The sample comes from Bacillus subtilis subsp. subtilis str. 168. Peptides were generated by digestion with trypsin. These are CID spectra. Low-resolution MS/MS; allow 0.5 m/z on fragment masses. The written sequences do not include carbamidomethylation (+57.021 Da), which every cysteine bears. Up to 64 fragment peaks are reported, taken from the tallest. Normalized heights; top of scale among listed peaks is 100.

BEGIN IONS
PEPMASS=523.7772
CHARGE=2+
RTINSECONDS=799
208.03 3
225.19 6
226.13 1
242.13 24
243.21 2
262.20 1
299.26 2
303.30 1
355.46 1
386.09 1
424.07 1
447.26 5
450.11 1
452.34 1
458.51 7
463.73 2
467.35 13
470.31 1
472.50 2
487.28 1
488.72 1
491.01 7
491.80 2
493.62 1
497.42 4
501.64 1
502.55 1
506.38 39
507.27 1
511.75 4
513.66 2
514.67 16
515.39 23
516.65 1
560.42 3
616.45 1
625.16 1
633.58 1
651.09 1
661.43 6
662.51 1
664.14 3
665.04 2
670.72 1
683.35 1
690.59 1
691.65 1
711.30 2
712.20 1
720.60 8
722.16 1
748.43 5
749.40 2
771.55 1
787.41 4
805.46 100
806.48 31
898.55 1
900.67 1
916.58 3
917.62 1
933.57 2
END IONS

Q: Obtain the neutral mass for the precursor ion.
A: Multiplying (m/z − 1.00728) by 2 gives a neutral mass of 1045.540 Da.

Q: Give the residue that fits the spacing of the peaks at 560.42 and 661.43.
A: gap=101.01; residue=threonine (T); residue mass=101.05

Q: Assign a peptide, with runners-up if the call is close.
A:
1. LQGSTINADK | confident

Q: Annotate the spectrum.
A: 447.26 [y4], 560.42 [y5], 661.43 [y6], 748.43 [y7], 805.46 [y8], 467.35 [y9^2], 242.13 [b2], 787.41 [y8-18], 916.58 [y9-17], 225.19 [b2-17], 514.67 [precursor-18^2], 662.51 [y6+i], 749.40 [y7+i], 806.48 [y8+i], 917.62 [y9-17+i]

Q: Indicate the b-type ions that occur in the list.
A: b2.